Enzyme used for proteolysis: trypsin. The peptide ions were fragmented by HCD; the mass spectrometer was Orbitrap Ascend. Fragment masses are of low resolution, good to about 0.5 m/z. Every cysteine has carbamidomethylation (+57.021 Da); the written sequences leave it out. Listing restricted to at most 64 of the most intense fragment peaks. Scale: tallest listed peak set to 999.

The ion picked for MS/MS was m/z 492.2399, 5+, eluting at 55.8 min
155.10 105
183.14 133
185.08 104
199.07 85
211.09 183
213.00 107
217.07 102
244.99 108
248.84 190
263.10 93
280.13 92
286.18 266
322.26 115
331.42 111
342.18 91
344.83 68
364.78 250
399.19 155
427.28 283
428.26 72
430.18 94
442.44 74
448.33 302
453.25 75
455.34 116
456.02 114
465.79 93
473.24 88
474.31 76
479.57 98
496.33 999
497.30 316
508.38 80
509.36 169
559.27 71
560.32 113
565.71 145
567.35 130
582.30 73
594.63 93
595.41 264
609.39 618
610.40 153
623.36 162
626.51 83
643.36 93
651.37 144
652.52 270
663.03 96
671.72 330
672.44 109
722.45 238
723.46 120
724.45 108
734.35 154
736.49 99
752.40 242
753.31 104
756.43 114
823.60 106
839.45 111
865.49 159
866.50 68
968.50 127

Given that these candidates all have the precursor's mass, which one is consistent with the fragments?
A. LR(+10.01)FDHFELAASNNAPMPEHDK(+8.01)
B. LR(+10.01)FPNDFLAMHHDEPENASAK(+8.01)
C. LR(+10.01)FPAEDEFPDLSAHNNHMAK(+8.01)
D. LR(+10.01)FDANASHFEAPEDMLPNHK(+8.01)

Answer: C, LR(+10.01)FPAEDEFPDLSAHNNHMAK(+8.01). Count of matched b and y ions: 6 for A, 9 for B, 17 for C and 11 for D.

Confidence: 99%
Peak annotations: 496.33 (a4) | 671.72 (y12^2) | 448.33 (y12^3) | 427.28 (b3) | 595.41 (b5) | 722.45 (y6) | 509.36 (y9^2) | 623.36 (y11^2) | 565.71 (y10^2) | 968.50 (b8) | 723.46 (y6+i) | 839.45 (b7) | 155.10 (y1) | 465.79 (y8^2) | 280.13 (b2) | 428.26 (b3+i)